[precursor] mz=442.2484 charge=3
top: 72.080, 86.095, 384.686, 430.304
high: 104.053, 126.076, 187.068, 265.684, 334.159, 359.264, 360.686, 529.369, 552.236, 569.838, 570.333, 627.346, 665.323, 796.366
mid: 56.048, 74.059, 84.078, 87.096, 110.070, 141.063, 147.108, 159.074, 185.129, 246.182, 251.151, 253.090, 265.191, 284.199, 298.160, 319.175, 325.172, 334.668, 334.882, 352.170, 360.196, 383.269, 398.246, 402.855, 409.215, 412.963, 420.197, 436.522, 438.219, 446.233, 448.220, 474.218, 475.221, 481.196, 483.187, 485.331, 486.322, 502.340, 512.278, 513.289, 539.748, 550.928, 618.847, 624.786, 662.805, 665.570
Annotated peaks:
74.06: y1(2+) +K
246.18: y2 +V
359.26: y3 +I
430.30: y4 +A
529.37: y5 +V
265.19: y5(2+)
513.29: y9(2+)
569.84: y10(2+) +I
627.35: y11(2+) +D
187.07: b2 +AD
552.24: b5 +IHD
665.32: b6 +L
796.37: b7 +M
448.22: b8(2+) +V
618.85: y11-NH3(2+)
159.07: a2
185.13: int(AI)
251.15: int(IH)
284.20: int(VAI)
72.08: V immonium
86.10: L/I immonium
104.05: M immonium
110.07: H immonium
Suggested sequence: ADIHDLMVAIVK, 99%
Modifications: none
Formula: C59H101N15O17S
Calculated monoisotopic mass: 1323.7221 Da
Precursor error: +1.0 ppm
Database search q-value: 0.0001
Residues whose order the peaks leave open: H4-D5

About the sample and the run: The origin of the sample is Morus alba. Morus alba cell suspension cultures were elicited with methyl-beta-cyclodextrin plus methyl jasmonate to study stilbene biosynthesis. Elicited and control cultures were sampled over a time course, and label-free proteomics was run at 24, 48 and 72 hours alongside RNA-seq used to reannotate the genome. The sample: material: suspension culture cells; extract: total protein, phenol extraction, tryptic digest. Proteins were cut into peptides with trypsin. Tandem mass spectra were obtained on 6550 iFunnel Q-TOF LC/MS by means of CID fragmentation.